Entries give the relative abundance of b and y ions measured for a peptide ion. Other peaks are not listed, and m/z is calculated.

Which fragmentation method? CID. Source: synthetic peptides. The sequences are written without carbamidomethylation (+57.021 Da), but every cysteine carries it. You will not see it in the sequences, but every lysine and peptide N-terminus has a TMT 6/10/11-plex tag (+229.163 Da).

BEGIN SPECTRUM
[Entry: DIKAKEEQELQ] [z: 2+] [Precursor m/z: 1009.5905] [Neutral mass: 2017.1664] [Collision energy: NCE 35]
mass	RA	assignment
345.197	4	b1
458.281	1	b2
622.421	4	b5^2
686.942	13	b6^2
751.463	13	b7^2
780.953	2	y9^2
815.539	25	b3
837.496	58	y10^2
880.014	100	b9^2
886.576	6	b4
936.556	81	b10^2
1132.605	4	y7
1203.642	5	y8
1243.834	1	b5
1372.877	3	b6
1501.919	3	b7
1560.900	2	y9
1673.984	3	y10
END SPECTRUM

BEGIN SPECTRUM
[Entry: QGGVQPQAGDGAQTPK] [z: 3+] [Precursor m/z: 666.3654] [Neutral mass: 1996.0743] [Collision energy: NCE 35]
mass	RA	assignment
351.721	3	y4^2
358.229	3	b1
376.276	9	y1
472.272	9	b3
473.328	100	y2
501.775	2	y8^2
537.293	2	y9^2
571.340	9	b4
574.376	31	y3
649.849	17	y11^2
699.399	65	b5
702.435	16	y4
713.878	3	y12^2
773.472	3	y5
830.493	3	y6
924.510	9	b7
995.547	10	b8
1002.542	2	y8
1052.569	3	b9
1167.596	7	b10
1224.617	2	b11
1295.654	9	b12
END SPECTRUM

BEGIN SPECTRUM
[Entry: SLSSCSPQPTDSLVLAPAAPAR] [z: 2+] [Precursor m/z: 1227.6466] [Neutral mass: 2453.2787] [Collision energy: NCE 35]
mass	RA	assignment
414.246	7	y4
430.286	7	b2
485.283	7	y5
517.318	9	b3
533.324	2	y11^2
582.336	46	y6
604.350	8	b4
653.373	23	y7
764.381	16	b5
766.457	24	y8
851.413	31	b6
865.525	13	y9
948.466	2	b7
978.609	10	y10
1065.641	100	y11
1076.524	44	b8
1173.577	20	b9
1180.668	9	y12
1274.625	4	b10
1281.716	5	y13
1378.769	54	y14
1389.652	61	b11
1476.684	5	b12
1506.828	2	y15
1589.768	10	b13
1603.880	51	y16
1688.836	16	b14
1690.912	17	y17
1801.920	17	b15
1850.943	5	y18
1872.957	31	b16
1937.975	6	y19
1970.010	4	b17
END SPECTRUM

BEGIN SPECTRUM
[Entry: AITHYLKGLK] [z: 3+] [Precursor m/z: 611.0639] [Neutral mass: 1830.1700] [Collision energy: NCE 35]
mass	RA	assignment
273.694	12	y3^2
301.207	36	b1
326.703	13	b4^2
376.276	41	y1
408.234	8	b5^2
414.291	37	b2
452.323	44	y4^2
489.360	16	y2
508.865	60	y5^2
515.339	31	b3
546.381	90	y3
590.397	100	y6^2
643.405	55	b7^2
652.398	23	b4
658.926	56	y7^2
671.916	19	b8^2
709.450	94	y8^2
728.458	51	b9^2
765.992	68	y9^2
815.461	20	b5
903.639	14	y4
928.545	14	b6
1016.723	6	y5
1179.786	3	y6
1316.845	2	y7
END SPECTRUM

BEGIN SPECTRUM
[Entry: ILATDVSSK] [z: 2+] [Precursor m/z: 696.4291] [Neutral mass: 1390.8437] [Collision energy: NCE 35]
mass	RA	assignment
343.254	48	b1
376.276	12	y1
456.338	46	b2
463.308	17	y2
527.375	37	b3
550.340	40	y3
628.423	15	b4
649.408	100	y4
743.450	98	b5
764.435	25	y5
842.518	24	b6
865.483	48	y6
929.551	12	b7
936.520	58	y7
1016.583	5	b8
1049.604	83	y8
END SPECTRUM

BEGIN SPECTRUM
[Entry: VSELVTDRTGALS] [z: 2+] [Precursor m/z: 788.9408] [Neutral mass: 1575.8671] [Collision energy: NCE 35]
mass	RA	assignment
329.239	18	b1
416.271	9	b2
545.313	32	b3
565.324	17	b8^2
604.341	84	y6
615.848	4	b9^2
644.359	9	b10^2
658.397	31	b4
679.878	64	b11^2
719.368	8	y7
736.420	100	b12^2
757.466	50	b5
820.416	18	y8
858.513	10	b6
919.484	19	y9
973.540	76	b7
1032.568	30	y10
1129.641	2	b8
1161.611	9	y11
1230.689	5	b9
1248.643	52	y12
1358.748	2	b11
END SPECTRUM

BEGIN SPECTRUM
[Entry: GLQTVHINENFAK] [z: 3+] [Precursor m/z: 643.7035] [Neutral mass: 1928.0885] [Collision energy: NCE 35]
mass	RA	assignment
376.276	19	y1
400.276	2	b2
419.237	12	y5^2
433.258	100	b6^2
447.313	35	y2
476.258	6	y6^2
489.800	26	b7^2
528.334	4	b3
532.801	6	y7^2
546.822	41	b8^2
594.381	25	y3
601.330	25	y8^2
611.343	51	b9^2
629.382	28	b4
650.864	1	y9^2
668.365	17	b10^2
701.388	1	y10^2
708.424	24	y4
728.450	44	b5
741.899	26	b11^2
777.417	17	b12^2
821.959	2	y12^2
837.467	13	y5
865.509	14	b6
951.510	38	y6
978.593	2	b7
1064.594	10	y7
1201.653	1	y8
END SPECTRUM

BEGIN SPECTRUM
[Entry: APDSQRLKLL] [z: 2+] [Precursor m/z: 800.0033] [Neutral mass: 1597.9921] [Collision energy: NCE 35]
mass	RA	assignment
301.207	27	b1
398.260	1	b2
442.743	1	b6^2
499.285	1	b7^2
513.287	73	b3
543.863	100	y7^2
600.319	3	b4
601.377	2	y8^2
602.444	9	y3
649.903	39	y9^2
677.914	27	b8^2
715.528	13	y4
728.378	3	b5
734.456	34	b9^2
871.629	3	y5
884.479	6	b6
997.563	4	b7
999.688	3	y6
1086.720	89	y7
1201.747	2	y8
1298.799	58	y9
END SPECTRUM

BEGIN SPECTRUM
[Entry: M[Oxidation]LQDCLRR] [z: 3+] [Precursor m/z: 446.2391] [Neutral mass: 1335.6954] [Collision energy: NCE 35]
mass	RA	assignment
175.119	11	y1
302.671	100	y4^2
424.214	5	y6^2
581.799	16	b7^2
733.375	16	b4
END SPECTRUM